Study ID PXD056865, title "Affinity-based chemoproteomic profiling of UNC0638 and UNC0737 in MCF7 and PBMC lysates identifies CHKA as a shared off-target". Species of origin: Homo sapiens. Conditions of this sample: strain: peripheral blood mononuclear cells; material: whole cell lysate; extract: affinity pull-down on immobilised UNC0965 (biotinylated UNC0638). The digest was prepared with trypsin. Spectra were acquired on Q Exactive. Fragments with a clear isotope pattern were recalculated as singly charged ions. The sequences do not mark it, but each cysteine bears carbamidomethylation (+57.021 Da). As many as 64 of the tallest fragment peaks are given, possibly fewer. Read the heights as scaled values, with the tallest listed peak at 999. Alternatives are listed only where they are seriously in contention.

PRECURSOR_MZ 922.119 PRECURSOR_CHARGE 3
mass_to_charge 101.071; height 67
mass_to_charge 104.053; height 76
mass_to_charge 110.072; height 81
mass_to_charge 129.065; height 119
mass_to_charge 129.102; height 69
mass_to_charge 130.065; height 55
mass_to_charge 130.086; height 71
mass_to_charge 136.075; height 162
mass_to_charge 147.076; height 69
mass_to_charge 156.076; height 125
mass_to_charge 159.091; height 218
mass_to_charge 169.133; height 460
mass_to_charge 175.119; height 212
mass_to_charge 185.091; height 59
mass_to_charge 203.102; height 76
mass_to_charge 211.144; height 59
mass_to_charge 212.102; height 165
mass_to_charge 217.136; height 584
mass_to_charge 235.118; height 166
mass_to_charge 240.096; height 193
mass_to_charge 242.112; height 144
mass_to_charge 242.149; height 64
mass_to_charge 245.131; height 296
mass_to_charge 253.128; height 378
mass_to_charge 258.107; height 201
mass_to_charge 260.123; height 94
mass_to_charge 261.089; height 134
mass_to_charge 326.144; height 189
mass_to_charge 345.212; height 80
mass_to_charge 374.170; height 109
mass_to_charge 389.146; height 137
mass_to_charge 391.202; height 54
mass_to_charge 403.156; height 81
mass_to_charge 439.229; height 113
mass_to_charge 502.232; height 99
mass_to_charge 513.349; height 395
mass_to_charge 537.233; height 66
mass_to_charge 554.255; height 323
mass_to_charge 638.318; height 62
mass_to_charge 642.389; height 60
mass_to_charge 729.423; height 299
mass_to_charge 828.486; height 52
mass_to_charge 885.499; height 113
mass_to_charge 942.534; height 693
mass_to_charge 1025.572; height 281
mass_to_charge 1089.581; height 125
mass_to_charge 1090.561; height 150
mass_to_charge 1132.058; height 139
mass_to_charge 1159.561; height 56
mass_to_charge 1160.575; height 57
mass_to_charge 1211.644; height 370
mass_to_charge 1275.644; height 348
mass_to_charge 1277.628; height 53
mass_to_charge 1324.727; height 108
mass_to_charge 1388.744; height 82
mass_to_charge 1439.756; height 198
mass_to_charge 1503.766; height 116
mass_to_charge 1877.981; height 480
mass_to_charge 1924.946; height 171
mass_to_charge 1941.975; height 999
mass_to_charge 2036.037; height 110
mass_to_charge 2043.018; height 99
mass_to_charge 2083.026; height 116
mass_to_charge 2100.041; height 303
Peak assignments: [(175.119, "y1"), (513.349, "y4"), (642.389, "y5"), (729.423, "y6"), (828.486, "y7"), (885.499, "y8"), (942.534, "y9"), (1089.581, "y10"), (1275.644, "y11"), (638.318, "y11(2+)"), (1388.744, "y12"), (1503.766, "y13"), (1941.975, "y17"), (2043.018, "y18"), (2100.041, "y19"), (1132.058, "y20(2+)"), (245.131, "b2"), (374.170, "b3"), (502.232, "b4"), (1025.572, "y10-CH4SO"), (1211.644, "y11-CH4SO"), (1324.727, "y12-CH4SO"), (1439.756, "y13-CH4SO"), (1877.981, "y17-CH4SO"), (1924.946, "y17-NH3"), (2036.037, "y19-CH4SO"), (2083.026, "y19-NH3"), (217.136, "a2"), (211.144, "int(PL)"), (212.102, "int(PN)"), (240.096, "int(EQ-H2O)"), (258.107, "int(EQ)"), (261.089, "int(ME)"), (326.144, "int(PNN)"), (389.146, "int(MEQ)"), (439.229, "int(PNNI)"), (554.255, "int(PNNID)"), (101.071, "imm(Q)"), (104.053, "imm(M)"), (136.075, "imm(Y)"), (159.091, "imm(W)")]
Sequence: LMEQYGTPNNIDIWM[Oxidation]GGVSEPLKR
Conf.: 99%
Modified residues: oxidation on M15
Intensity explained: 78%
Bonds covered: 17 of 23
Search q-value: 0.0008
Protein: Myeloperoxidase (MPO, P05164)
Protein positions: 630-653
Protein's organism: Homo sapiens